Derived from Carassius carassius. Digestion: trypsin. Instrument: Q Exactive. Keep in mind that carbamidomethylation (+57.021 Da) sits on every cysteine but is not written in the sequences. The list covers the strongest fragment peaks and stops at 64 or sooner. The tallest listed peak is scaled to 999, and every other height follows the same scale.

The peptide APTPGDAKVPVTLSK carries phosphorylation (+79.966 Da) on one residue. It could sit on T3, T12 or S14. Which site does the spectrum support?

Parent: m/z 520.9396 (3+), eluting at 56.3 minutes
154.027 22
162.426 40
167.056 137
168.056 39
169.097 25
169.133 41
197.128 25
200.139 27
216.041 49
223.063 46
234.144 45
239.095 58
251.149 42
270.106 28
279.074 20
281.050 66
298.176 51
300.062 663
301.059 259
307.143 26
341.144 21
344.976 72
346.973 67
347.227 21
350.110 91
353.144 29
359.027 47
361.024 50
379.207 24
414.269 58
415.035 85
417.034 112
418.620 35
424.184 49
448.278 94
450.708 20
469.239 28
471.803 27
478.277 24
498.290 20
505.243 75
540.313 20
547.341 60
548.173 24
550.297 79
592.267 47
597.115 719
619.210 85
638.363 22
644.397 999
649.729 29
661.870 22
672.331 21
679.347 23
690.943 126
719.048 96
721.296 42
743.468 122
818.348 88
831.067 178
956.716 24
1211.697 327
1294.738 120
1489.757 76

The position is T3, as in APT[Phospho]PGDAKVPVTLSK. What is seen for y6+ at 644.397, y7+ at 743.468 and y12+ at 1211.697 fits T3 and does not fit T12. y6+ at 644.397, y7+ at 743.468 and y12+ at 1211.697 can be explained by T3 but not by S14.

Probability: 0.99
Marked peaks:
y6+	644.397
y12+	1211.697
y7+	743.468
y13-H3PO4+	1294.738
y4+	448.278
b3+	350.110
b8+	818.348
b6+	619.210
y14+	1489.757
y5+	547.341
internal-PVT	298.176
b7-H3PO4+	592.267
y2+	234.144
internal-PGD	270.106
internal-PGDAK	469.239
y9++	471.803
b2+	169.097
internal-PT[Phospho]PGD	548.173
y3+	347.227
internal-PGDA	341.144
internal-PVTLS	498.290